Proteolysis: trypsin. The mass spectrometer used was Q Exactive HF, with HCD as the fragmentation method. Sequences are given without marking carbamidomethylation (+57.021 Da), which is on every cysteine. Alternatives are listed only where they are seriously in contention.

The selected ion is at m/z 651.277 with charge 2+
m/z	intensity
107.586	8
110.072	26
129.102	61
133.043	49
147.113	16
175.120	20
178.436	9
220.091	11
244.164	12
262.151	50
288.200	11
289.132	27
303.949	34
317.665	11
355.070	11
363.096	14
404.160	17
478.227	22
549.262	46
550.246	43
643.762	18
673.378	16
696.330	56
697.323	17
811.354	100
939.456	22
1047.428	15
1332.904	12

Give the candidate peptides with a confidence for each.
SDCKDFASESR
Reliability: near certain

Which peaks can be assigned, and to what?
811.354 = y7 | 696.330 = y6 | 262.151 = y2 | 133.043 = imm. C(cam) | 549.262 = y5 | 550.246 = y9++ | 289.132 = CK internal | 478.227 = y4 | 939.456 = y8 | 175.120 = y1 | 404.160 = b7-NH3++ | 363.096 = b3

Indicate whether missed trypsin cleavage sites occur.
The enzyme failed to cut after K4, giving a count of 1.